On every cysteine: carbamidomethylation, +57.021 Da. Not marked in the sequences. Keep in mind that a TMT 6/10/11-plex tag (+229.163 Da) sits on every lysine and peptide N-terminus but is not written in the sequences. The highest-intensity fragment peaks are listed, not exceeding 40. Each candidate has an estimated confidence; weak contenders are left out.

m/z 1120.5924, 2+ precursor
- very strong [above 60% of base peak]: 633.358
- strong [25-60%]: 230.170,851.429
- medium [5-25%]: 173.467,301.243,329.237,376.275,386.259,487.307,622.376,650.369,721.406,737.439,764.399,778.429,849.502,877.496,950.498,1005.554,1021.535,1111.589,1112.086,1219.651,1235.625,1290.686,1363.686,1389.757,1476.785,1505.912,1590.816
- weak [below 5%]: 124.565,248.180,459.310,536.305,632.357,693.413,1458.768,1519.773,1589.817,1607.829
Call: VGTYAGVQDVAVSMPCK
Match probability: 0.99
Formula: C92[13C]8H164N22[15N]2O29S2
Precursor error: -2.0 ppm
Cleavages seen: 15 of 16
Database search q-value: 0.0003
Organism: Chaetomium thermophilum
Neutral mass: 2239.170 Da
Peak identities: 230.17 tag ion | 301.24 a1 | 329.24 b1 | 376.28 y1 | 386.26 b2 | 459.31 a3 | 487.31 b3 | 536.31 y2 | 622.38 a4 | 632.36 b4-H2O | 633.36 y3 | 650.37 b4 | 693.41 a5 | 721.41 b5 | 764.40 y4 | 778.43 b6 | 849.50 a7 | 851.43 y5 | 877.50 b7 | 950.50 y6 | 1005.55 b8 | 1021.54 y7 | 1111.59 p-H2O++ | 1112.09 p-NH3++ | 1219.65 b10 | 1235.63 y9 | 1290.69 b11 | 1363.69 y10 | 1389.76 b12 | 1458.77 b13-H2O | 1476.79 b13 | 1519.77 y12 | 1589.82 b14-H2O | 1590.82 y13 | 1607.83 b14

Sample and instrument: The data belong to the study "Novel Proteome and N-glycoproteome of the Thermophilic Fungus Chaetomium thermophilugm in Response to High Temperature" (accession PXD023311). Sample source (organism): Thermochaetoides thermophila. Sample conditions: strain: CGMCC 3.17990; material: mycelium; medium: CCM medium; time: 3 days growth; temperature: 30, 50 and 55 °C mixed in one TMT set; fraction: 12. Proteins were cut into peptides with trypsin. Run on Q Exactive Plus, fragmented with HCD.